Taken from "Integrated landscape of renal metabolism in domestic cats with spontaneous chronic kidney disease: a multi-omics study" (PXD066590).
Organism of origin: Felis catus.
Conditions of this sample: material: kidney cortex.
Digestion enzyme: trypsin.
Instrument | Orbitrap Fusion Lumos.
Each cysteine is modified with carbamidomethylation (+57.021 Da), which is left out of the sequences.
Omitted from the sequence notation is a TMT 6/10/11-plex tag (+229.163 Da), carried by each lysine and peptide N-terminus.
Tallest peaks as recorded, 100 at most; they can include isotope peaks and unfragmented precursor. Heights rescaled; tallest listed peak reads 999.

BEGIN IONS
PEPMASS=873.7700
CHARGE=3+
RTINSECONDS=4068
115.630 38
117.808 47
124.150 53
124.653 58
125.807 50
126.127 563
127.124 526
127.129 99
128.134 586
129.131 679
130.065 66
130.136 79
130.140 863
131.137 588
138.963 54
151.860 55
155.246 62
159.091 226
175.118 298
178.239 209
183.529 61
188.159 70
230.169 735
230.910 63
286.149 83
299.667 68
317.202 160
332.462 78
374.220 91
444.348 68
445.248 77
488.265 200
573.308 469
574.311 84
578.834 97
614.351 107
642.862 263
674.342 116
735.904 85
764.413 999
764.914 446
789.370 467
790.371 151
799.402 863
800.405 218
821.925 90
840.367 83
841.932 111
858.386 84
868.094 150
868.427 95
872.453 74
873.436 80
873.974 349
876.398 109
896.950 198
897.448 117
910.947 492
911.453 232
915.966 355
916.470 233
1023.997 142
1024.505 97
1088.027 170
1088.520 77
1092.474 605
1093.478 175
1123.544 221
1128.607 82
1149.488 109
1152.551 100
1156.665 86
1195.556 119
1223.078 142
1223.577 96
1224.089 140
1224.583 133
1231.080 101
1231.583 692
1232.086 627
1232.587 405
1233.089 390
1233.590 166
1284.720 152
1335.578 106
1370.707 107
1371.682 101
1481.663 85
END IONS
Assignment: SGNWDSTDGWGAKPEGAAAQR
Confidence: 0.99
Could also be: n/a
Mods: only the fixed ones
Molecular formula: C107[13C]8H173N31[15N]2O37
Backbone bonds with an ion: 17 of 20
Taxon: Felis catus
Measured neutral mass: 2618.288 Da
What each peak is: 126.127: reporter, 127.124: reporter, 127.129: reporter, 128.134: reporter, 129.131: reporter, 130.136: reporter, 130.140: reporter, 131.137: reporter, 159.091: imm. W, 175.118: y1, 230.169: cleaved tag, 286.149: y2-NH3, 317.202: b1, 374.220: b2, 445.248: y4, 488.265: b3, 573.308: y6, 574.311: y6 M+1, 578.834: y9++, 614.351: y10++, 642.862: y11++, 674.342: b4, 735.904: y12++, 764.413: y13++, 764.914: y13++ M+1, 789.370: b5, 790.371: b5 M+1, 799.402: y8, 800.405: y8 M+1, 821.925: y14++, 858.386: b6-H2O, 868.094: prec-NH3+++, 868.427: prec-NH3+++ M+1, 876.398: b6, 910.947: b13++, 911.453: b13++ M+1, 915.966: y16++, 916.470: y16++ M+1, 1023.997: b15++, 1024.505: b15++ M+1, 1088.027: b17++, 1088.520: b17++ M+1, 1092.474: b8, 1093.478: b8 M+1, 1123.544: b18++, 1149.488: b9, 1156.665: y9, 1284.720: y11, 1335.578: b10